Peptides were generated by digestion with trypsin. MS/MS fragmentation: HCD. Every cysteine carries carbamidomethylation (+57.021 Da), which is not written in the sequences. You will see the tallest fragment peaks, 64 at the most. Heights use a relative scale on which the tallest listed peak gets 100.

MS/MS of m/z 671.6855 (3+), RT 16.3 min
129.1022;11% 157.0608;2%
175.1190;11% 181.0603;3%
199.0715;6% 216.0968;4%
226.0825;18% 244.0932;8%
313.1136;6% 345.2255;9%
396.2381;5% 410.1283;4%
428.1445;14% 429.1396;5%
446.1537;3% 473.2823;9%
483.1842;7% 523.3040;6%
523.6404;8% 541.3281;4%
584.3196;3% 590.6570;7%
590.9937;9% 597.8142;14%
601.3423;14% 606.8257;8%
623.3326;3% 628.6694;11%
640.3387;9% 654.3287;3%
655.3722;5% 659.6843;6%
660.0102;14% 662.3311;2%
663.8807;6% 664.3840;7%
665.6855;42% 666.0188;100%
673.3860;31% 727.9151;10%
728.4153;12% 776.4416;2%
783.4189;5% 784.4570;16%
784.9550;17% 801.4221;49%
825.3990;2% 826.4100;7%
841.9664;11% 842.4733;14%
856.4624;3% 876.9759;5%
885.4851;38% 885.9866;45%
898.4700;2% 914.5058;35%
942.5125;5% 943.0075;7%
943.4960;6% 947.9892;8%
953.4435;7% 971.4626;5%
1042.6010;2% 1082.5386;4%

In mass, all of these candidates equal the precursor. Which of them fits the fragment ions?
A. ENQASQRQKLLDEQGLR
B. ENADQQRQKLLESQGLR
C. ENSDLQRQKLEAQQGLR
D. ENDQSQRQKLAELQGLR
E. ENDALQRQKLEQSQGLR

Answer: C
Count the b and y ions that match: 6 for A, 8 for B, 17 for C, 6 for D and 6 for E.

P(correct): 99%
Fragment assignments: 175.1190 y1; 345.2255 y3; 473.2823 y4; 601.3423 y5; 801.4221 y7; 914.5058 y8; 1042.6010 y9; 663.8807 y11 2+; 727.9151 y12 2+; 784.4570 y13 2+; 841.9664 y14 2+; 885.4851 y15 2+; 590.6570 y15 3+; 942.5125 y16 2+; 628.6694 y16 3+; 244.0932 b2; 446.1537 b4; 971.4626 b8; 606.8257 b10 2+; 584.3196 y5-NH3; 783.4189 y7-H2O; 655.3722 y11-NH3 2+; 876.9759 y15-NH3 2+; 226.0825 b2-H2O; 313.1136 b3-H2O; 428.1445 b4-H2O; 953.4435 b8-H2O; 597.8142 b10-H2O 2+; 662.3311 b11-H2O 2+; 826.4100 b14-NH3 2+; 216.0968 a2; 665.6855 parent-H2O 3+; 666.0188 parent-NH3 3+; 590.9937 y15 3+ isotope; 664.3840 y11 2+ isotope; 728.4153 y12 2+ isotope; 784.9550 y13 2+ isotope; 842.4733 y14 2+ isotope; 885.9866 y15 2+ isotope; 943.0075 y16 2+ isotope